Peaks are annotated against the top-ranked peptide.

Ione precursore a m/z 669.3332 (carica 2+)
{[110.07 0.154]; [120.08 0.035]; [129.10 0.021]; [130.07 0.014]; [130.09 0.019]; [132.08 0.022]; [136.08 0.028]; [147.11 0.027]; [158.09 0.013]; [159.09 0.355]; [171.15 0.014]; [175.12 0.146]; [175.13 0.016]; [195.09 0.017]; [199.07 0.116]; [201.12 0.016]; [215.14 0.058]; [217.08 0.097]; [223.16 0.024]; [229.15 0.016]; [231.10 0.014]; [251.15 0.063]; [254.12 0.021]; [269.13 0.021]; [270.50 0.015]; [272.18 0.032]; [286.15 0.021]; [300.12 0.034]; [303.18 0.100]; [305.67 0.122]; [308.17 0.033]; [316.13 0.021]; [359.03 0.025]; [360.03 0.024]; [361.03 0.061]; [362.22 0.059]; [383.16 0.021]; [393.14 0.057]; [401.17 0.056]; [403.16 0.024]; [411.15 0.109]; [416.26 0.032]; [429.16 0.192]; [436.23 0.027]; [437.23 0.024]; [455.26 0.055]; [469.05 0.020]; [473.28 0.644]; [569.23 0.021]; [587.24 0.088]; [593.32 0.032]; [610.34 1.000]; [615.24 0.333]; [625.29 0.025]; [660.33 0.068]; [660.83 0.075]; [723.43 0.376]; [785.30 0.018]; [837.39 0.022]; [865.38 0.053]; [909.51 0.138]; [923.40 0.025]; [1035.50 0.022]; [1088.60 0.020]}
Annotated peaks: 175.12: y1 +R, 303.18: y2 +Q, 416.26: y3 +I, 473.28: y4 +G, 610.34: y5 +H, 305.67: y5²⁺, 723.43: y6 +I, 362.22: y6²⁺, 909.51: y7 +W, 455.26: y7²⁺, 300.12: b3 +[Gln->pyro-Glu]-QTS, 429.16: b4 +E, 615.24: b5 +W, 865.38: b7 +IH, 1035.50: b9 +GI, 158.09: y1-NH3, 286.15: y2-NH3, 593.32: y5-NH3, 411.15: b4-H2O, 401.17: a4, 587.24: a5, 837.39: a7, 660.33: precursor-H2O²⁺, 660.83: precursor-NH3²⁺, 195.09: int. HG, 199.07: int. SE-H2O, 217.08: int. SE, 223.16: int. IH-CO, 251.15: int. IH, 308.17: int. IHG, 316.13: int. EW, 403.16: int. SEW, 436.23: int. HGIQ, 110.07: Imm-H, 159.09: Imm-W
Suggested sequence: [Gln->pyro-Glu]-QTSEWIHGIQR
Assignment confidence: near certain, 99%
Intensity explained: 87%; Organism: Homo sapiens

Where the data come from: The sample derives from Homo sapiens. How were the ions fragmented? By HCD.